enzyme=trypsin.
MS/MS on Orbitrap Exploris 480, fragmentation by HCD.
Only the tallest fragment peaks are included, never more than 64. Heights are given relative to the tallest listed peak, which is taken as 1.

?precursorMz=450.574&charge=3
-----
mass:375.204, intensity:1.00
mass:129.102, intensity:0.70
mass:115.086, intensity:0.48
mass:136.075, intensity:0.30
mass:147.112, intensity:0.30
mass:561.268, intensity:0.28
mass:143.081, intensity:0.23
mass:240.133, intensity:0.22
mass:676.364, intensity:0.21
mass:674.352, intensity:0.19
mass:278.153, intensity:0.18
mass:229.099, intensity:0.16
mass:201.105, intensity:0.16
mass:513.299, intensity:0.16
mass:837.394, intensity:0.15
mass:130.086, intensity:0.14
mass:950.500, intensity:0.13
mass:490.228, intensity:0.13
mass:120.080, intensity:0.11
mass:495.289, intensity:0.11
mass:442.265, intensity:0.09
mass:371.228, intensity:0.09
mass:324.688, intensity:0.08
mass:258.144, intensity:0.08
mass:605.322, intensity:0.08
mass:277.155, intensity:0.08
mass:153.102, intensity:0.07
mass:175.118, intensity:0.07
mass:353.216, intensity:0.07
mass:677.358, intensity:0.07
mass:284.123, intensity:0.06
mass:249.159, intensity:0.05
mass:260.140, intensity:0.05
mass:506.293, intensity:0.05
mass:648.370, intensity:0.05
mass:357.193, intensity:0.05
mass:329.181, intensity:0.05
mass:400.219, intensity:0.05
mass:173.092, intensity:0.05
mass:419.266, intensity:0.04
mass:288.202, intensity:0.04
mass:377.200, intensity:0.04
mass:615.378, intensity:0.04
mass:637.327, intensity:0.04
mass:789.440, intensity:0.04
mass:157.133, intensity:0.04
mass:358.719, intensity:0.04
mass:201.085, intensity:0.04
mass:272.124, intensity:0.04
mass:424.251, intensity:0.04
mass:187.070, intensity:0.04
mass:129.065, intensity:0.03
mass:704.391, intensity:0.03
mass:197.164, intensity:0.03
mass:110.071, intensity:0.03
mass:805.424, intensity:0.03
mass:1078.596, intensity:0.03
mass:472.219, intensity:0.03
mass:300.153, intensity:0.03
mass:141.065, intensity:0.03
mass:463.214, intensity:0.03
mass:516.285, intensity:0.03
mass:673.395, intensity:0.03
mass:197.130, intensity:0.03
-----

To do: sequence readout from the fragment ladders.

Precursor: m/z 450.574; charge: 3+; neutral mass: 1348.700 Da.

Reading the y ions from the C-terminus, with water plus a proton (19.018) as the start:
y1 147.112: +128.094 = K
y2 278.153: +131.041 = M
y3 375.204: +97.051 = P
y4 490.228: +115.024 = D
y5 561.268: +71.040 = A
y6 674.352: +113.084 = L/I
y8 950.500: +276.148 = a gap (could be L/I + Y, in either order)
y9 1078.596: +128.096 = K
From: last y ion; to: whole peptide (MH+); difference: 271.11 = a gap (could be D + R, in either order)

Here is the b series, read from the N-terminus and starting from a proton (1.007):
b2 143.081: +142.074 = maybe A + A
b3 272.124: +129.043 = E
b4 400.219: +128.095 = K
b5 513.299: +113.080 = L/I
b6 676.364: +163.065 = Y
b7 789.440: +113.076 = L/I

Partial sequence: [gap 142.074]EKLYLADPMK. Mass does not tell L from I, so L stands for either.

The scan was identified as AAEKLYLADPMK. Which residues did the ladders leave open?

- AA: calculated 142.074, observed 142.074
Whole peptide: calculated 1348.706 Da, measured 1348.700.

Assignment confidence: 99%
Matched peaks:
  147.112 y1
  278.153 y2
  375.204 y3
  490.228 y4
  561.268 y5
  674.352 y6
  950.500 y8
  1078.596 y9
  143.081 b2
  272.124 b3
  400.219 b4
  513.299 b5
  676.364 b6
  789.440 b7
  129.102 y1-18
  130.086 y1-17
  260.140 y2-18
  357.193 y3-18
  472.219 y4-18
  495.289 b5-18
  115.086 a2
  648.370 a6
  173.092 int. AE-28
  187.070 int. AD
  201.085 int. AE
  201.105 int. PM-28
  229.099 int. PM
  240.133 int. EK-18
  249.159 int. LY-28
  258.144 int. EK
  277.155 int. LY
  284.123 int. ADP
  300.153 int. LAD
  329.181 int. AEK
  353.216 int. EKL-18
  371.228 int. EKL
  442.265 int. AEKL
  463.214 int. YLAD
  136.075 Imm-Y